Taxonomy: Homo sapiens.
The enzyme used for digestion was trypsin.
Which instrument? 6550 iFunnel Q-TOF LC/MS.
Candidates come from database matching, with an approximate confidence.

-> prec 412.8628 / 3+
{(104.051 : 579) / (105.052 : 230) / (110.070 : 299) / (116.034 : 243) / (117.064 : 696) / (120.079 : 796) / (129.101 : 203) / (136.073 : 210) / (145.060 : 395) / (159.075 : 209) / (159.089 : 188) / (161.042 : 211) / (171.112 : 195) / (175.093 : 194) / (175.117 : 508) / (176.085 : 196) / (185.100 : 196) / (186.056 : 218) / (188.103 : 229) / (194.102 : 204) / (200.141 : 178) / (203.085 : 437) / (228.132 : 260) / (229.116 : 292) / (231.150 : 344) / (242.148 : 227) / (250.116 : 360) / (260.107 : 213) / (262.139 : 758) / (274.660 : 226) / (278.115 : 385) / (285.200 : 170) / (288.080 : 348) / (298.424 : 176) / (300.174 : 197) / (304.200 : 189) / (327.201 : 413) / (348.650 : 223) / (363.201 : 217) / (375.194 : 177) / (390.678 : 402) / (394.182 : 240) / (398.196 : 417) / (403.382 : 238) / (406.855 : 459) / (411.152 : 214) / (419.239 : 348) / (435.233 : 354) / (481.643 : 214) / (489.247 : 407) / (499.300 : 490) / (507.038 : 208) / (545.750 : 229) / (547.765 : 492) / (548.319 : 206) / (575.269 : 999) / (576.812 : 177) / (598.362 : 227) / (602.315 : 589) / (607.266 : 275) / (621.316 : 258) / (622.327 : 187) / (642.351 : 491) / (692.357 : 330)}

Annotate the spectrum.
y2 262.139
y5 602.315
y6^2+ 375.194
y8^2+ 489.247
y10^2+ 575.269
b2 145.060
y1-H2O 129.101
a2 117.064
precursor-H2O^3+ 406.855
int GDD 288.080
F immonium 120.079

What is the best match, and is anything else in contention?
1. SGDDLFPKDDK - near certain, 99%

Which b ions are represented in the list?
b2.